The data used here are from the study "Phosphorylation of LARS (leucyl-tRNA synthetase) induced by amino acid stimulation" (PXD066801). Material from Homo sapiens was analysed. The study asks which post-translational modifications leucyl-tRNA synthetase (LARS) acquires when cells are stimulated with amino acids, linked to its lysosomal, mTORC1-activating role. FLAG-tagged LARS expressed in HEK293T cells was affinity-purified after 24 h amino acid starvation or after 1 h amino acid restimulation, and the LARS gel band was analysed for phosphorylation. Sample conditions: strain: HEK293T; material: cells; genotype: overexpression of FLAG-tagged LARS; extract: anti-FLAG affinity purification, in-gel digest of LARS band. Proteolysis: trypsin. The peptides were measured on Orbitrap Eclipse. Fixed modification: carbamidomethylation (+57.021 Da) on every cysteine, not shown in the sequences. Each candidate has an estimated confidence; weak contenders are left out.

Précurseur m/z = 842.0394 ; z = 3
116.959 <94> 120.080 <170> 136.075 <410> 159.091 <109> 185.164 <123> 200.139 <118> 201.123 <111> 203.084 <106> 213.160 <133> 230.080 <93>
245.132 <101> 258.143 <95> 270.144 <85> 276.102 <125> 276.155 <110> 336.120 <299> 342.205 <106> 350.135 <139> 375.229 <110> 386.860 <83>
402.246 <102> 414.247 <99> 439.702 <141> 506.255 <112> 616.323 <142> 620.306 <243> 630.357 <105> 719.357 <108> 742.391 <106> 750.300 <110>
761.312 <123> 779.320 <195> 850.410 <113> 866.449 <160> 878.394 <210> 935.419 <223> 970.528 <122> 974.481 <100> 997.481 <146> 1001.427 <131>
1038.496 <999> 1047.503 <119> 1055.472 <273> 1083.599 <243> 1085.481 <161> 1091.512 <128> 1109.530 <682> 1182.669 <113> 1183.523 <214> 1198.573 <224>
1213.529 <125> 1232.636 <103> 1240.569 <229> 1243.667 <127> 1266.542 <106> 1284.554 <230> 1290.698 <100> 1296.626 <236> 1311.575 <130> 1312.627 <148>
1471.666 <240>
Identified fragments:
- immonium F, 120.080
- immonium Y, 136.075
- internal AM, 203.084
- y2-H2O, 258.143
- internal M(+15.99)Q, 276.102
- y2, 276.155
- internal GYD, 336.120
- internal YDA, 350.135
- y3, 375.229
- y4, 506.255
- y5, 620.306
- b7-H2O, 761.312
- b7, 779.320
- y7, 866.449
- b8, 878.394
- b9, 935.419
- y9, 1038.496
- y10-H2O, 1091.512
- y10, 1109.530
- y11, 1240.569
- b12-H2O, 1266.542
- b12, 1284.554
ID: IM(+15.99)QSSSEVGYDAMAGDFVNMVEK
ID confidence: 99%
Runners-up: nothing close
Modifications: oxidation on M2; Theoretical neutral mass: 2523.0968 Da; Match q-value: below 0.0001; Protein match: 60 kDa heat shock protein, mitochondrial (HSPD1, P10809); Position in protein: 494-516; Species: Homo sapiens; Order not fixed by the main ion series: I1-E7, Y10-A12, G15-D16, F17-V18, E22-K23